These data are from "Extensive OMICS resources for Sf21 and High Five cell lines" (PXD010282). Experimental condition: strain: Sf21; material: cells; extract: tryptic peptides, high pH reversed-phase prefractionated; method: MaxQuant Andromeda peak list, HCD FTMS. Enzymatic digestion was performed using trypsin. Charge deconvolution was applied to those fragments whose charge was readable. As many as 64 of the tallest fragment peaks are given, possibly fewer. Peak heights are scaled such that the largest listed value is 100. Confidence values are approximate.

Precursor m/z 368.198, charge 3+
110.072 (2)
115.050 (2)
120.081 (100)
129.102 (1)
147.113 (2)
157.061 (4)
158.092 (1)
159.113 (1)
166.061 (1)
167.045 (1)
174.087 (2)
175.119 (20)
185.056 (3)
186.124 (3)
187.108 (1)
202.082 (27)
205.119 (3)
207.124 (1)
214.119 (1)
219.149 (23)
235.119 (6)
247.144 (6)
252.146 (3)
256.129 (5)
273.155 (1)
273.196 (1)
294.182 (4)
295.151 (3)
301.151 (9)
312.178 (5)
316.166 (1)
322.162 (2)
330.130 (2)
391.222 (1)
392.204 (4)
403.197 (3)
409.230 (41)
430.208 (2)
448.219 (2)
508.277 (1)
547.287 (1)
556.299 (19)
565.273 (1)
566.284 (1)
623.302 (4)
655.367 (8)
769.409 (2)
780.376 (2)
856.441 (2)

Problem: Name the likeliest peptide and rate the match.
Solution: FVSNVFPHR
Match probability: 0.99

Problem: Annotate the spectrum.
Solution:
imm(F)	120.081
y3	409.230
internal-SN	202.082
a2	219.149
y1	175.119
y4	556.299
internal-VSN	301.151
y5	655.367
b2	247.144
internal-PH	235.119
y2	312.178
y3-17	392.204
y3^2+	205.119
internal-NV-28	186.124
y2-17	295.151
imm(H)	110.072
y6	769.409
internal-SN-28	174.087
b4	448.219
y7	856.441
b4-18	430.208
y1-17	158.092
b5	547.287
y3-18	391.222
internal-VS	187.108
internal-VS-28	159.113
internal-PH-28	207.124
internal-NV	214.119
b3-18	316.166

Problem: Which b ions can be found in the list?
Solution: b2, b4 and b5.